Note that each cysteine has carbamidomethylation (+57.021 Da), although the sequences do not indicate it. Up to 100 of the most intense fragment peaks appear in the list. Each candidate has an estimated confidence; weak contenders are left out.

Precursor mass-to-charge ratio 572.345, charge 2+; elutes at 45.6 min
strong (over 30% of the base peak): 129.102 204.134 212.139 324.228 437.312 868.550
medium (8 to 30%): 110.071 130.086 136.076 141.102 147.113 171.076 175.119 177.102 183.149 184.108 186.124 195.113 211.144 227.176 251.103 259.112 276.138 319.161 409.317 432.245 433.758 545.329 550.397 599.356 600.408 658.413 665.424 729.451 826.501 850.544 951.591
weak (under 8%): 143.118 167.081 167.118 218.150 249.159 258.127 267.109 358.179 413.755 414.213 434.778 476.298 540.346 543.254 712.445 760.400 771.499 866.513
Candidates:
* KM(+15.99)PLLLIDGK, probability 99%
Modifications: oxidation on M2 | Chemical formula: C52H94N12O14S | Calculated mass: 1142.6733 Da | Matched intensity: 68% | Bond coverage: 8 of 9 | Protein: Lymphocyte cytosolic protein 2 (LCP2, Q13094) | Organism: Homo sapiens | Observed mass: 1142.675 Da
Fragment ions: 129.102 is y1-H2O, 130.086 is y1-NH3, 147.113 is y1, 186.124 is y2-H2O, 204.134 is y2, 212.139 is b2-CH4SO, 258.127 is b2-H2O, 259.112 is b2-NH3, 276.138 is b2, 319.161 is y3, 324.228 is internal PLL, 358.179 is internal M(+15.99)PL, 432.245 is y4, 434.778 is y8++, 437.312 is internal PLLL, 540.346 is prec-CH4SO++, 545.329 is y5, 550.397 is internal PLLLI, 599.356 is b5, 658.413 is y6, 665.424 is internal PLLLID, 712.445 is b6, 771.499 is y7, 850.544 is y8-H2O, 868.550 is y8, 951.591 is y9-CH4SO

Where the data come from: Sample species: Homo sapiens. Protease: trypsin. For these spectra the fragmentation method was HCD.